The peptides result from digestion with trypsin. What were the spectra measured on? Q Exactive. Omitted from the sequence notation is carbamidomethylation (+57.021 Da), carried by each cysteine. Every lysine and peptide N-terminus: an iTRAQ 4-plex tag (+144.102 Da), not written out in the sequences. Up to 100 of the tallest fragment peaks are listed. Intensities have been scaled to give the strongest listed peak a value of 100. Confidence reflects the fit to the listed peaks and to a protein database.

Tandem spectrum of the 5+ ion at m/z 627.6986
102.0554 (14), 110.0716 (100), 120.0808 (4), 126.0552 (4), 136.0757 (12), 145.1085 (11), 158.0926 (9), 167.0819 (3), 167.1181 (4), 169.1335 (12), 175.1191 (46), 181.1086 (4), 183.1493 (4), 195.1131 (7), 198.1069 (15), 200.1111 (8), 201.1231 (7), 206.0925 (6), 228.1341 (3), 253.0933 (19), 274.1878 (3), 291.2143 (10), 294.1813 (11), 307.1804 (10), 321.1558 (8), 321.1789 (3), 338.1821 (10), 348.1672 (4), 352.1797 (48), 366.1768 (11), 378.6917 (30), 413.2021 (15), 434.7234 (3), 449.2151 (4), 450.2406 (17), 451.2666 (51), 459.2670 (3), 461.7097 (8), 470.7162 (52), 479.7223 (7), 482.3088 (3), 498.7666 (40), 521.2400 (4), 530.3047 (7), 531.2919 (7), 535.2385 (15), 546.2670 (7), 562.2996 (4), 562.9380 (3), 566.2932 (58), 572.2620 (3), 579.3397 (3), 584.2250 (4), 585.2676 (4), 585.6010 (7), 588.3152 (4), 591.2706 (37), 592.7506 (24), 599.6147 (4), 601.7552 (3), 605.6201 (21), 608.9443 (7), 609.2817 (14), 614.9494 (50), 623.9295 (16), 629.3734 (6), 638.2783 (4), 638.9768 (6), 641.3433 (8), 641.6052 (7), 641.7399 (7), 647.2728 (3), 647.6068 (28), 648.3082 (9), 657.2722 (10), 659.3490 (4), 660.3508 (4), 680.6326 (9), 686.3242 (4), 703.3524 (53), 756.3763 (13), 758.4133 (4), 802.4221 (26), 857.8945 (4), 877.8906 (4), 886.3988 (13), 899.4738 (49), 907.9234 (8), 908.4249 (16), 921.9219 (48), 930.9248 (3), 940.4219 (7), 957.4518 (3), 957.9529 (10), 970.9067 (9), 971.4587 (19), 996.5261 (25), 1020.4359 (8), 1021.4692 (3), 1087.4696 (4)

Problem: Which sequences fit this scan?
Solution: RPNEDS[+79.9663]DEDEEKGAVVPPVHDIYR
Certainty: 99%

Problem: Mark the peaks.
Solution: immonium E 102.0554 | immonium H 110.0716 | immonium Y 136.0757 | cleaved tag 145.1085 | y1-NH3 158.0926 | int. PP-CO 167.1181 | y1 175.1191 | int. PP 195.1131 | int. GAV 228.1341 | int. HD 253.0933 | int. VPP 294.1813 | y2-NH3 321.1558 | b4(2+) 321.1789 | y2 338.1821 | y5(2+) 352.1797 | int. HDI 366.1768 | b5(2+) 378.6917 | b6-H3PO4(2+) 413.2021 | int. PVHD 449.2151 | y7(2+) 450.2406 | y3 451.2666 | int. EKG 459.2670 | b7-H3PO4(2+) 470.7162 | y8(2+) 498.7666 | int. EKGA 530.3047 | int. EEK 531.2919 | b8-H3PO4(2+) 535.2385 | int. PPVHD 546.2670 | int. PVHDI 562.2996 | y4 566.2932 | b8(2+) 584.2250 | int. EEKG 588.3152 | b9-H3PO4(2+) 592.7506 | b13(3+) 623.9295 | b4 641.3433 | b9(2+) 641.7399 | b14(3+) 647.6068 | b10-H3PO4(2+) 657.2722 | int. PPVHDI 659.3490 | b15(3+) 680.6326 | y5-NH3 686.3242 | y5 703.3524 | b5 756.3763 | y6 802.4221 | b12-H3PO4(2+) 857.8945 | b13-H3PO4(2+) 886.3988 | y7 899.4738 | b14-H3PO4(2+) 921.9219 | b7-H3PO4 940.4219 | b14(2+) 970.9067 | b15-H3PO4(2+) 971.4587 | y8 996.5261 | b15(2+) 1020.4359

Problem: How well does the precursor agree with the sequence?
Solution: The computed m/z is 627.6992; the error is therefore -1.0 ppm.